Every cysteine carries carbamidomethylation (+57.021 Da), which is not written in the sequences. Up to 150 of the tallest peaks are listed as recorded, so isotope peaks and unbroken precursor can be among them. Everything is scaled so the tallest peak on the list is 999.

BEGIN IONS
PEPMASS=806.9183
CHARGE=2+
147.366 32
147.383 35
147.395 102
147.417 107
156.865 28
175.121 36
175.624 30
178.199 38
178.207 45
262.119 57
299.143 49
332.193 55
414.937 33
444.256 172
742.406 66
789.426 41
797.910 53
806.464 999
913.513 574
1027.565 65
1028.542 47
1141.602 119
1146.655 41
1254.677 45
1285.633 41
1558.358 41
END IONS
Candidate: QETLNNPGTTIPTAR (highly likely)
Formula: C67H113N21O25; Share of listed intensity explained: 38%; Species: Trichoplusia ni; Observed mass: 1611.822 Da; Residues the ladder does not order: Q1-T3, P7-I11, P12-A14
Matched peaks: y1 (175.121), y4 (444.256), y7-NH3 (742.406), parent-H2O²⁺ (797.910), y9 (913.513), y10 (1027.565), y11 (1141.602), y12 (1254.677)

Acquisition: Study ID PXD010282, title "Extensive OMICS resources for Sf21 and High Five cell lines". Species listed for the study: Spodoptera frugiperda and Trichoplusia ni. Conditions of this sample: strain: High Five; material: cells; extract: tryptic peptides, high pH reversed-phase prefractionated; method: MaxQuant Andromeda peak list, HCD FTMS. Proteins were digested with trypsin. Fragments with a clear isotope pattern were recalculated as singly charged ions.